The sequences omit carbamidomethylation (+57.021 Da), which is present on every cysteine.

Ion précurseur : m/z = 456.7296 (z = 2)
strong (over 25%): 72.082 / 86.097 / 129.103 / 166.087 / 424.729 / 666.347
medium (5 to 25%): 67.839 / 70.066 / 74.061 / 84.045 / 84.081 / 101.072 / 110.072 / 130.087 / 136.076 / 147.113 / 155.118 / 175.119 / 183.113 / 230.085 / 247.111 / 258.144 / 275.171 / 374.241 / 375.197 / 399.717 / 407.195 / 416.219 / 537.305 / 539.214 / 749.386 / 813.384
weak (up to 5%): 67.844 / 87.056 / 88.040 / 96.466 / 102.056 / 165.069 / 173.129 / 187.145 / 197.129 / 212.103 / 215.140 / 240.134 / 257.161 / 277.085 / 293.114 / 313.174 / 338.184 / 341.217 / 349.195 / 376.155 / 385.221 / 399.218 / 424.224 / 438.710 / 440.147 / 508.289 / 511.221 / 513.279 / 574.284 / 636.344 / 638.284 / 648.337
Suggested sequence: VM(ox)EYVQK - confident
Monoisotopic mass: 911.4423 Da; Precursor mass error: +2.6 ppm; Share of listed intensity explained: 65%; Organism: Pristionchus pacificus; Residues the ladder does not order: none
Labelled peaks: {"72.082": "immonium V", "84.045": "immonium E-H2O", "84.081": "immonium K-NH3", "101.072": "immonium Q", "102.056": "immonium E", "129.103": "y1-H2O+", "130.087": "y1-NH3+", "136.076": "immonium Y", "147.113": "y1+", "183.113": "b2-CH4SO+", "247.111": "b2+", "257.161": "y2-H2O+", "258.144": "y2-NH3+", "275.171": "y2+", "277.085": "internal-M(ox)E", "293.114": "internal-EY", "374.241": "y3+", "375.197": "y6-CH4SO++", "376.155": "b3+", "407.195": "y6++", "424.729": "precursor-CH4SO++", "440.147": "internal-M(ox)EY", "511.221": "a4+", "537.305": "y4+", "539.214": "b4+", "574.284": "b5-CH4SO+", "638.284": "b5+", "648.337": "y5-H2O+", "666.347": "y5+", "749.386": "y6-CH4SO+", "813.384": "y6+"}

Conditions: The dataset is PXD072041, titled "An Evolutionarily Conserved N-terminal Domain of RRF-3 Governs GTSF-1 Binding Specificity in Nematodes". Species listed for the study: Caenorhabditis briggsae and Pristionchus pacificus. The sample: material: whole animals (gravid adults); genotype: wild type; treatment: IgG control (rabbit IgG); time: adult; extract: immunoprecipitation. Digestion: trypsin. How were the spectra acquired? On Q Exactive Plus, using HCD.